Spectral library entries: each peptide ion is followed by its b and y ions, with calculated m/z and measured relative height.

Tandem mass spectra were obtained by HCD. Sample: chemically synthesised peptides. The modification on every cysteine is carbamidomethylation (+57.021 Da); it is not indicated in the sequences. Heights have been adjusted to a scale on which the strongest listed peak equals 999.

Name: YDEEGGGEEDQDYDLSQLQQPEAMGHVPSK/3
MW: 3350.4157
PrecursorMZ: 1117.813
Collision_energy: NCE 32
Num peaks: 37
147.113 75 y1
234.145 111 y2
279.098 486 b2
331.198 881 y3
408.140 243 b3
430.266 160 y4
526.763 198 y10²⁺
537.183 113 b4
567.325 62 y5
594.204 24 b5
624.346 167 y6
651.226 42 b6
654.822 23 y12²⁺
708.247 36 b7
711.364 36 y13²⁺
755.387 113 y7
818.909 33 y15²⁺
826.424 139 y8
837.290 72 b8
875.451 30 y16²⁺
955.467 69 y9
966.332 55 b9
1014.496 27 y18²⁺
1052.519 999 y10
1081.359 39 b10
1136.039 19 y20²⁺
1180.578 121 y11
1209.418 24 b11
1324.445 65 b12
1351.106 28 y24²⁺
1379.617 32 y25²⁺
1408.127 61 y26²⁺
1421.721 100 y13
1602.535 75 b14
1636.811 67 y15
1715.619 19 b15
1749.895 21 y16

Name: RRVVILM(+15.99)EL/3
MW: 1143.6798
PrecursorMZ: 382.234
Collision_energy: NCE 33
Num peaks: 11
132.102 167 y1
157.108 21 b2²⁺
206.643 13 b3²⁺
256.177 85 b4²⁺
312.719 421 b5²⁺
369.261 999 b6²⁺
442.779 265 b7²⁺
507.300 64 b8²⁺
511.346 19 b4
624.430 82 b5
737.514 71 b6

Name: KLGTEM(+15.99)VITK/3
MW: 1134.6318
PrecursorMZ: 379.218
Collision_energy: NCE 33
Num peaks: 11
147.113 913 y1
242.186 78 b2
248.160 999 y2
299.208 39 b3
361.245 449 y3
400.255 135 b4
460.313 275 y4
529.298 356 b5
607.348 55 y5
676.333 60 b6
775.402 39 b7

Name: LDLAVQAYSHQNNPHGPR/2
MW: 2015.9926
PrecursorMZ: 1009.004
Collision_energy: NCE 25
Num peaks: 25
272.172 138 y2
329.193 488 y3
342.202 197 b3
413.239 431 b4
512.308 252 b5
563.305 689 y5
640.366 160 b6
677.348 226 y6
689.324 100 y12²⁺
711.404 204 b7
753.353 362 y13²⁺
791.391 201 y7
802.887 272 y14²⁺
838.406 306 y15²⁺
894.948 999 y16²⁺
919.449 326 y8
1056.508 332 y9
1098.558 151 b10
1143.540 576 y10
1306.604 651 y11
1377.641 395 y12
1454.702 356 b13
1505.699 331 y13
1604.768 94 y14
1688.814 323 b15

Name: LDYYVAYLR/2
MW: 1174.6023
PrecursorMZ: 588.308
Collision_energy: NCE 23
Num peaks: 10
175.119 285 y1
229.118 970 b2
392.182 442 b3
451.266 316 y3
474.253 479 y7²⁺
522.303 914 y4
621.372 999 y5
784.435 762 y6
947.499 635 y7
1062.526 319 y8

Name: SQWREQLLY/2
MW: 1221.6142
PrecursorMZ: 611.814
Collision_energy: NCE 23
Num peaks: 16
182.081 264 y1
216.098 127 b2
295.165 320 y2
402.177 10 b3
408.193 101 b6²⁺
408.249 22 y3
464.735 655 b7²⁺
521.277 504 b8²⁺
558.278 40 b4
568.298 7 y8²⁺
687.321 33 b5
815.379 203 b6
821.452 42 y6
928.464 999 b7
1007.531 214 y7
1041.548 423 b8

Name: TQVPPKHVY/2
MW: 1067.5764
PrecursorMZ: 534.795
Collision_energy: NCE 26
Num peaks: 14
182.081 103 y1
230.114 741 b2
281.150 55 y2
329.182 313 b3
370.708 57 y6²⁺
394.724 57 b7²⁺
418.208 25 y3
420.242 55 y7²⁺
444.259 198 b8²⁺
484.272 14 y8²⁺
643.356 37 y5
740.409 999 y6
788.441 83 b7
839.477 226 y7

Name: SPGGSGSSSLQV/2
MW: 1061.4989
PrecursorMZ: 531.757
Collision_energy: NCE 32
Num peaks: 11
118.086 534 y1
185.092 67 b2
246.145 354 y2
299.135 104 b4
386.167 75 b5
443.188 248 b6
530.221 244 b7
617.253 234 b8
704.285 999 b9
817.369 367 b10
945.427 174 b11

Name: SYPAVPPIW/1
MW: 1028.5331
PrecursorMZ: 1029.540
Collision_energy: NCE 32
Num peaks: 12
205.097 21 y1
251.103 17 b2
318.181 29 y2
348.155 35 b3
415.234 122 y3
419.193 48 b4
512.287 999 y4
518.261 13 b5
611.355 5 y5
615.314 4 b6
779.445 6 y7
825.451 4 b8

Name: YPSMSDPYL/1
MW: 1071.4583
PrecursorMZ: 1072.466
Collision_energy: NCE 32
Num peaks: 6
261.123 511 b2
295.165 207 y2
348.155 285 b3
392.218 611 y3
507.245 84 y4
681.255 999 b6